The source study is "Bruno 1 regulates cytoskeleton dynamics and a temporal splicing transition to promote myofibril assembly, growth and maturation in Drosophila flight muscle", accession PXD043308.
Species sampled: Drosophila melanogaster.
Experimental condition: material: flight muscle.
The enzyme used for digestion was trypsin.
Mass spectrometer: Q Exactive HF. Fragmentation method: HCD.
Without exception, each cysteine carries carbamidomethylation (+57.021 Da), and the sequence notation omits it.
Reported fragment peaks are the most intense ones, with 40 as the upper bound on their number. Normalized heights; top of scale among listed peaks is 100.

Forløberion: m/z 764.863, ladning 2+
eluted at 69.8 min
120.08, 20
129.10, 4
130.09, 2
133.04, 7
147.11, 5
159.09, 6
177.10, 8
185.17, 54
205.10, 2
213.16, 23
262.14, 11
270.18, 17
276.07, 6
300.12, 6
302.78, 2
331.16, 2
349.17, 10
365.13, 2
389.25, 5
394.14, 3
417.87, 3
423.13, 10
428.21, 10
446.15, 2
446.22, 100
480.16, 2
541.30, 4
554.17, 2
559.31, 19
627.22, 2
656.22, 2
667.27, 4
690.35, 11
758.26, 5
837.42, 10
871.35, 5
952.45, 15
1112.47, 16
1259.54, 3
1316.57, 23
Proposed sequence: VLGFCDFMLPSDK
Posterior probability: 0.99
Modifications: only the fixed ones | Intensity explained: 92% | Cleavages seen: 11 of 12 | Precursor neutral mass: 1527.711 Da
Assigned peaks: 120.08 (imm F) | 129.10 (y(1)-18) | 130.09 (y(1)-17) | 133.04 (imm C(cam)) | 147.11 (y(1)) | 177.10 (internal-GF-28) | 185.17 (a(2)) | 205.10 (internal-GF) | 213.16 (b(2)) | 262.14 (y(2)) | 270.18 (b(3)) | 276.07 (internal-CD) | 300.12 (internal-PSD) | 331.16 (y(3)-18) | 349.17 (y(3)) | 365.13 (internal-GFC) | 394.14 (internal-DFM) | 423.13 (internal-FCD) | 428.21 (y(4)-18) | 446.22 (y(4)) | 480.16 (internal-GFCD) | 541.30 (y(5)-18) | 554.17 (internal-CDFM) | 559.31 (y(5)) | 690.35 (y(6)) | 837.42 (y(7)) | 952.45 (y(8)) | 1112.47 (y(9)) | 1259.54 (y(10)) | 1316.57 (y(11))